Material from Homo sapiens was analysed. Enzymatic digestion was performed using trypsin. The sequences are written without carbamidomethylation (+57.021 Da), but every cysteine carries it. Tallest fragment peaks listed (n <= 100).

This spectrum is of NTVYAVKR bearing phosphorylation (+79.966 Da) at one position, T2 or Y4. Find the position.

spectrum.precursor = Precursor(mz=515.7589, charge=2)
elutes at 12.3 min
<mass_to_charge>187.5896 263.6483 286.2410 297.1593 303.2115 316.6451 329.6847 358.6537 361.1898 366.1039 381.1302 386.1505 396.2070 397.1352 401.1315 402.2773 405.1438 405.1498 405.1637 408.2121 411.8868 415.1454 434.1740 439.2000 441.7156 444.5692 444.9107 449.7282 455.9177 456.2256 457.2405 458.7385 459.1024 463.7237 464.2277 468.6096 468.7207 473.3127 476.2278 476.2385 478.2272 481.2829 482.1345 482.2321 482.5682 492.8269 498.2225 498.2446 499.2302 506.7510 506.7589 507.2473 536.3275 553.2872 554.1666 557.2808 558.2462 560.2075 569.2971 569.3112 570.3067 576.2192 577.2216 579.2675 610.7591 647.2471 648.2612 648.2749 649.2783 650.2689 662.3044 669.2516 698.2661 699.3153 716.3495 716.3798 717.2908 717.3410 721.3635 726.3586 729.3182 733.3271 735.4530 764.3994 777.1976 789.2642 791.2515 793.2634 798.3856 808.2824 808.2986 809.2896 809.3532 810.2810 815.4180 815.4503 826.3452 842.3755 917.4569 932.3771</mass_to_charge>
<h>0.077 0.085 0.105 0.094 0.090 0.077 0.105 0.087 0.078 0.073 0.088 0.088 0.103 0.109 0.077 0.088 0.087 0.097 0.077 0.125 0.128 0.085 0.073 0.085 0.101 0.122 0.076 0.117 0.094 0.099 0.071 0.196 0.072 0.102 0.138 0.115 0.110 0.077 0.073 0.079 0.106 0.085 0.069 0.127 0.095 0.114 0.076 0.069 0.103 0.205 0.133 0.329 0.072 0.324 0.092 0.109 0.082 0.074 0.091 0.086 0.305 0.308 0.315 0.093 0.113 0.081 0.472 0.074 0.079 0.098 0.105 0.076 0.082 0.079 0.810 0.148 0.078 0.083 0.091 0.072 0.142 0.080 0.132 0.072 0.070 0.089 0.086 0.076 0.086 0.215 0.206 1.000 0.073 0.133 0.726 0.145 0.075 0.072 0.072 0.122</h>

Y4 fits y6++ at 408.2121, y5 at 716.3495 and y6 at 815.4180; the alternative, T2, fails to. Modification site Y4, peptide NTVY[+79.9663]AVKR.

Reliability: 99%
Peak identities: b3-H2O = 297.1593; y2 = 303.2115; y3 = 402.2773; y6++ = 408.2121; y7-H2O++ = 449.7282; y7++ = 458.7385; y4 = 473.3127; precursor-H2O++ = 506.7510; precursor-NH3++ = 507.2473; y5-NH3 = 699.3153; y5 = 716.3495; y6-NH3 = 798.3856; y6 = 815.4180